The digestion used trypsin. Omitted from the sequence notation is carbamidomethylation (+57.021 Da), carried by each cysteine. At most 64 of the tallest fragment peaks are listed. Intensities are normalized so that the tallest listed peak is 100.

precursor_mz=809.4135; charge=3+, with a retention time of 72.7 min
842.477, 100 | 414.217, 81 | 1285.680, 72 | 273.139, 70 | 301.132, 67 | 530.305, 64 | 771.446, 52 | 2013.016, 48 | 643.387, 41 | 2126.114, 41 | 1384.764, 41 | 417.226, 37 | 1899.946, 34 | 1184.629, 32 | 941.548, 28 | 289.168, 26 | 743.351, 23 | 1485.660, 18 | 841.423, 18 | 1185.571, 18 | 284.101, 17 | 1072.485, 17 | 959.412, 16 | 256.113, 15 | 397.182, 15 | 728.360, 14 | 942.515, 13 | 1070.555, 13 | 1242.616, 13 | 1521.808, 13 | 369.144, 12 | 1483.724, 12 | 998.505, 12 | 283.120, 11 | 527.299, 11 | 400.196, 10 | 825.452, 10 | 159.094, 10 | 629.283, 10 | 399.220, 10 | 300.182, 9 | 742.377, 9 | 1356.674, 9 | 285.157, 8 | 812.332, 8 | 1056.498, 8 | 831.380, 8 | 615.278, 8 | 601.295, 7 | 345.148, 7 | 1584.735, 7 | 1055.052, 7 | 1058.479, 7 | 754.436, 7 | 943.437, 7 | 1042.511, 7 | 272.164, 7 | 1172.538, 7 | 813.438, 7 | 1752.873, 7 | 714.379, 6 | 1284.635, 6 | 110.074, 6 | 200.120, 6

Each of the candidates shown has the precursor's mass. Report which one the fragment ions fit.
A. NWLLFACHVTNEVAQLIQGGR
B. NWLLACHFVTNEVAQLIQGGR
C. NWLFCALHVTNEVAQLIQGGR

Option A. Looking at matched b and y ions, we get 26 for A, 23 for B and 22 for C.

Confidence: confident, 99%
Peaks accounted for: 159.094: imm W, 273.139: a2, 283.120: b2-H2O, 284.101: b2-NH3, 289.168: y3, 301.132: b2, 397.182: b3-NH3, 400.196: y4-NH3, 414.217: b3, 417.226: y4, 527.299: b4, 530.305: y5, 643.387: y6, 728.360: b6-NH3, 743.351: b12²⁺, 754.436: y7-NH3, 771.446: y7, 825.452: y8-NH3, 841.423: y15²⁺, 842.477: y8, 941.548: y9, 998.505: y18-NH3²⁺, 1042.511: b8, 1055.052: y19-NH3²⁺, 1070.555: y10, 1184.629: y11, 1242.616: b10, 1285.680: y12, 1356.674: b11, 1384.764: y13, 1485.660: b12, 1521.808: y14, 1584.735: b13, 1752.873: y16, 1899.946: y17, 2013.016: y18, 2126.114: y19